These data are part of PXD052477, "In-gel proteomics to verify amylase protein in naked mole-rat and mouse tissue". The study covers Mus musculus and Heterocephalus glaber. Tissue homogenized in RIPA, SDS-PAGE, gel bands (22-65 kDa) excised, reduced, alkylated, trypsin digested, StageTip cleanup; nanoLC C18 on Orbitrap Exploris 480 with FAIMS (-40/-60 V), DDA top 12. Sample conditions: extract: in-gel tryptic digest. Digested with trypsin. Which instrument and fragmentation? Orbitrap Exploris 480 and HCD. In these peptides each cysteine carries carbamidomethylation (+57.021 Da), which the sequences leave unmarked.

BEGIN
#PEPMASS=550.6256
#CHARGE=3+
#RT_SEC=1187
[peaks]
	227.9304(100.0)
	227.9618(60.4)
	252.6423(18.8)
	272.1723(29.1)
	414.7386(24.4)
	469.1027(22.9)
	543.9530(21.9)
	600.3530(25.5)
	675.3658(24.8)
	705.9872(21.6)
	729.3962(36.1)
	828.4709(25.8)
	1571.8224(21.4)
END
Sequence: DGKALEAHVEAKEPR, 90%
Modifications: none; Molecular formula: C70H116N22O24; Calculated mass: 1648.8533 Da; Mass error: +1.0 ppm; Bond coverage: 5 of 14; Protein's organism: Heterocephalus glaber; Neutral mass: 1648.855 Da; Order not shown by the fragments: D1-K3, A4-H8, A11-E13, P14-R15
Matched peaks:
y2 +PR 272.1723
y5 +AKE 600.3530
y6 +E 729.3962
y7 +V 828.4709
y7^2 414.7386
y12^2 675.3658